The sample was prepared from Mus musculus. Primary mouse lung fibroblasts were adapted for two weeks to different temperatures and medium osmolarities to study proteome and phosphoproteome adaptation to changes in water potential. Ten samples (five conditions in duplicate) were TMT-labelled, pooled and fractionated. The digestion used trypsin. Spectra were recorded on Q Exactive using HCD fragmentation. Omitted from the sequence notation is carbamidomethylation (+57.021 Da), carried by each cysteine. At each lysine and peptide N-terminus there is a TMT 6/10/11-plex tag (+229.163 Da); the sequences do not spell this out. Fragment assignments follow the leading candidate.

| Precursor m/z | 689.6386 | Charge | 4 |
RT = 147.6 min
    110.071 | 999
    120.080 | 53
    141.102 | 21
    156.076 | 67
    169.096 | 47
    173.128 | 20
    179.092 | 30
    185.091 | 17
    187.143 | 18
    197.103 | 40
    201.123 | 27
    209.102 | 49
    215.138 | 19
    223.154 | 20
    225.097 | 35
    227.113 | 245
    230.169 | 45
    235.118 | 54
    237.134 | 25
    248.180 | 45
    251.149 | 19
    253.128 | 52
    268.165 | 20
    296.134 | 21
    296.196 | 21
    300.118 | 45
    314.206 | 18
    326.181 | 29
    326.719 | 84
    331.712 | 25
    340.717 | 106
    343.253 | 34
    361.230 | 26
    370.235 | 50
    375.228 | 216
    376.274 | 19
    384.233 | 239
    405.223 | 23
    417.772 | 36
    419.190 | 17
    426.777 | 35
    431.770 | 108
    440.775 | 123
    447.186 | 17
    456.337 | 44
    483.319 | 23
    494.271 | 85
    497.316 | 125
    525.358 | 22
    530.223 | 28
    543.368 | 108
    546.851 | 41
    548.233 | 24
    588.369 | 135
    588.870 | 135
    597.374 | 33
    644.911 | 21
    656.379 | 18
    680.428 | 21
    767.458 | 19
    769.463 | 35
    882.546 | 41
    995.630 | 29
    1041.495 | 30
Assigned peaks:
m/z 227.11: y2 +HA
m/z 326.18: y3 +V
m/z 494.27: y5 +PA
m/z 1041.50: y10
m/z 343.25: b1 +L
m/z 456.34: b2 +L
m/z 543.37: b3 +S
m/z 680.43: b4 +H
m/z 340.72: b4 2+
m/z 767.46: b5 +S
m/z 384.23: b5 2+
m/z 440.78: b6 2+ +L
m/z 497.32: b7 2+ +L
m/z 546.85: b8 2+ +V
m/z 597.37: b9 2+ +T
m/z 209.10: y2-H2O
m/z 525.36: b3-H2O
m/z 331.71: b4-H2O 2+
m/z 375.23: b5-H2O 2+
m/z 431.77: b6-H2O 2+
m/z 588.37: b9-H2O 2+
m/z 644.91: b10-H2O 2+
m/z 141.10: int(PA-CO)
m/z 169.10: int(PA)
m/z 173.13: int(LS-CO)
m/z 185.09: int(PS)
m/z 187.14: int(TL-CO)
m/z 197.10: int(SH-CO)
m/z 201.12: int(LS)
m/z 215.14: int(TL)
m/z 223.15: int(HL-CO)
m/z 225.10: int(SH)
m/z 237.13: int(VH)
m/z 251.15: int(HL)
m/z 268.17: int(PAV)
m/z 296.13: int(ASH)
m/z 296.20: int(SLL-H2O)
m/z 300.12: int(PSD)
m/z 314.21: int(SLL)
m/z 405.22: int(PAVH)
m/z 447.19: int(PSDF)
m/z 548.23: int(PSDFT)
m/z 110.07: immonium H
m/z 120.08: immonium F
m/z 230.17: whole tag
m/z 588.87: b9-H2O 2+ M+1
Best candidate: LLSHSLLVTLASHLPSDFTPAVHA
P(correct): 99%
Modifications: only the fixed ones | Chemical formula: C124[13C]4H204N31[15N]O35 | Monoisotopic mass: 2754.5271 Da | Error: -0.7 ppm | Intensity explained: 84% | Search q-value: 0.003 | Source protein: Hemoglobin subunit alpha (HBA, P01966) | Protein positions: 101-124 | Species: Bos taurus | Order taken from the database: L10-L14, P15-T19, P20-A21, H23-A24